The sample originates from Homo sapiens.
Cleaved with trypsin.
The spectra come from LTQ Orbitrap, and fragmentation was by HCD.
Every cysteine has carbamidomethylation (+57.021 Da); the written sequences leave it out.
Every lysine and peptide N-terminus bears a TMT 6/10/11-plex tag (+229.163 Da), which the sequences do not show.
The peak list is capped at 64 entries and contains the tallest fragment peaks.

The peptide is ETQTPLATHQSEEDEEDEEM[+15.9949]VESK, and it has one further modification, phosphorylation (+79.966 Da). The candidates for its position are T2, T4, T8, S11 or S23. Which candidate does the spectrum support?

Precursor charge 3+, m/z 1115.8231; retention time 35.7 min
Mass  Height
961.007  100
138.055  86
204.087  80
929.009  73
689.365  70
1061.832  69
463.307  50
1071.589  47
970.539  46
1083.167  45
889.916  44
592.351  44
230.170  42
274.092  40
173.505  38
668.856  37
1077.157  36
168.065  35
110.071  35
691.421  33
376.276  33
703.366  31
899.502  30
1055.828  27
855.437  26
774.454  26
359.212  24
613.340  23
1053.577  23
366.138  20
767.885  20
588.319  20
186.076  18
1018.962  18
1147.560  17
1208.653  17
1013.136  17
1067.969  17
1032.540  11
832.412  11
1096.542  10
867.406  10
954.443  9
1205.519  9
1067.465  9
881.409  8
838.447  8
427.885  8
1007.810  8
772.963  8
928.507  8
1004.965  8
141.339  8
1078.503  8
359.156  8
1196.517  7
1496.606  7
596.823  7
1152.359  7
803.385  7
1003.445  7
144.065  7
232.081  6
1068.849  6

The observation of b10^2 at 668.856, b8 at 1071.589 and b9 at 1208.653 is consistent with S11 and inconsistent with T8. What is seen for b4 at 689.365, b7 at 970.539 and b8 at 1071.589 fits S11 and does not fit T4. The ion evidence from b4 at 689.365, b7 at 970.539 and b8 at 1071.589 matches a modified S11 and not a modification on T2. The peptide is ETQTPLATHQS[+79.9663]EEDEEDEEM[+15.9949]VESK, with the modification on S11.

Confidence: confident
Explained peaks:
b4: 689.365
y2: 463.307
b8: 1071.589
b7: 970.539
parent-98^3: 1083.167
b14-98^2: 889.916
y3: 592.351
intact tag: 230.170
b10^2: 668.856
imm(H): 110.071
y4: 691.421
y1: 376.276
b11-98^2: 703.366
b6: 899.502
y5-64: 774.454
b1: 359.212
b8-18: 1053.577
b12-98^2: 767.885
b3: 588.319
b16-98^2: 1018.962
b9: 1208.653
b16^2: 1067.969
y7-64: 1032.540
b13-98^2: 832.412
y7: 1096.542
b15-98^2: 954.443
b19-98^2: 1205.519
b13^2: 881.409
y5: 838.447
b15^2: 1003.445